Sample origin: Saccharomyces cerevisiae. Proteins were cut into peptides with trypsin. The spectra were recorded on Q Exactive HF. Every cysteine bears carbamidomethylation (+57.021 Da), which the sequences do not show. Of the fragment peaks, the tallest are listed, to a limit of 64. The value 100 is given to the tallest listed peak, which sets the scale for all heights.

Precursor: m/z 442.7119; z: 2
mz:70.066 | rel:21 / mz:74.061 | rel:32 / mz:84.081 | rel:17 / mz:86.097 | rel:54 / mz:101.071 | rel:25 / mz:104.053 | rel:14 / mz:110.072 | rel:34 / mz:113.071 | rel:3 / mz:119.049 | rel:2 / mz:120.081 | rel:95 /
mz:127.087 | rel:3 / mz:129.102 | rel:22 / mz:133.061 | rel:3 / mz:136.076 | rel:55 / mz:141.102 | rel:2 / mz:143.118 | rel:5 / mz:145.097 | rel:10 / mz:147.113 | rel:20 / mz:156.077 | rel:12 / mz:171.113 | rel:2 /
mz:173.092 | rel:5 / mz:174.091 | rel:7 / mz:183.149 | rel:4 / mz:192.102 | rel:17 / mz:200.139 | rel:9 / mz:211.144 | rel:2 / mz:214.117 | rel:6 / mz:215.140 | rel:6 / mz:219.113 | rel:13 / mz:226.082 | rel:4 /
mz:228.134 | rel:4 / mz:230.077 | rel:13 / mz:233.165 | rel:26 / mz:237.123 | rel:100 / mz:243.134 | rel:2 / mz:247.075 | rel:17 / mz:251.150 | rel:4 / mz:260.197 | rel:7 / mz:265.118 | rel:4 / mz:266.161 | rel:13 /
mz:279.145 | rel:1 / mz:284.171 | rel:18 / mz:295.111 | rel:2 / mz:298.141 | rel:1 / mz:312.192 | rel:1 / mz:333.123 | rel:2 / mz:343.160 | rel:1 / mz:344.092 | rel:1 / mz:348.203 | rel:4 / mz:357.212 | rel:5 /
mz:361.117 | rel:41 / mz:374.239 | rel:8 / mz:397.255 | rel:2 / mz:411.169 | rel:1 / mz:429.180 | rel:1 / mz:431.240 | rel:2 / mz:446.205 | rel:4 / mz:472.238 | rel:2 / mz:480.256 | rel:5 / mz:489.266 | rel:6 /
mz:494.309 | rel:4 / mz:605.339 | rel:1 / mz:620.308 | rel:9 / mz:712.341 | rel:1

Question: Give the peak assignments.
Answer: 147.113 -> y1 +K, 260.197 -> y2 +I, 374.239 -> y3 +N, 489.266 -> y4 +D, 620.308 -> y5 +M, 265.118 -> b2 +TY, 129.102 -> y1-H2O, 357.212 -> y3-NH3, 472.238 -> y4-NH3, 74.061 -> a1, 237.123 -> a2, 343.160 -> internal-DNI, 361.117 -> internal-MDN, 84.081 -> immonium K-NH3, 86.097 -> immonium L/I, 104.053 -> immonium M, 136.076 -> immonium Y

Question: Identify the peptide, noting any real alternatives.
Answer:
* TYMDNIK (98%)

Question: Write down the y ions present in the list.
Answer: y1, y2, y3, y4 and y5.